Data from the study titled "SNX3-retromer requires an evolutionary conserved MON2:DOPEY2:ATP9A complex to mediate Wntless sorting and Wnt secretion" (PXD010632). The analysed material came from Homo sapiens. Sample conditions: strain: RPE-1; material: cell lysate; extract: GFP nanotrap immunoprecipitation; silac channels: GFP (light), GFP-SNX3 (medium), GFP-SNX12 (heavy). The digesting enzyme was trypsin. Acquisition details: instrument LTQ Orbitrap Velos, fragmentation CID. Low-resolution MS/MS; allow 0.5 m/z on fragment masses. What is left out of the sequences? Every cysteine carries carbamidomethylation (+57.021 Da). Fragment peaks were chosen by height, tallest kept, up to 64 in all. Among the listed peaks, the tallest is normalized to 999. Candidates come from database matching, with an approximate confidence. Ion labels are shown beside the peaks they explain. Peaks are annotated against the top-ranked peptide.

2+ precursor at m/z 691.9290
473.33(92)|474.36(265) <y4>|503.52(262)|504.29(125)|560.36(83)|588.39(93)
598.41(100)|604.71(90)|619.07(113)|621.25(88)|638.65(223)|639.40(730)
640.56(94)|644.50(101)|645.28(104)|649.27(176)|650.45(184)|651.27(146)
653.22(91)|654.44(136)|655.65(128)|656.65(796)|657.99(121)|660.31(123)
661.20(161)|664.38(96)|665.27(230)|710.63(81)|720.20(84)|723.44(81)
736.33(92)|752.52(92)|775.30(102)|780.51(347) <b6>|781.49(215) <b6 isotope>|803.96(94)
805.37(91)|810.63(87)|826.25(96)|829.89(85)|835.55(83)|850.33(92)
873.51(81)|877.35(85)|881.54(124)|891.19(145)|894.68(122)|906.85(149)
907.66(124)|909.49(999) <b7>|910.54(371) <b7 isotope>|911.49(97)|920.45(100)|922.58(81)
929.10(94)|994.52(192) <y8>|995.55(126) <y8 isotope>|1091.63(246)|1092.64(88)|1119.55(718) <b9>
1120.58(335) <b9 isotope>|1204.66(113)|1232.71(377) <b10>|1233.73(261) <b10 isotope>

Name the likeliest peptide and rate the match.
LIR[Label:13C(6)]PYMEPILK[Label:2H(4)]
Confidence: very strong

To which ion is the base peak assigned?
The annotation at m/z 909.49 is b7, which stands for the first 7 residues (LIRPYME), charge 1+.

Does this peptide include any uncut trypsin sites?
There are none.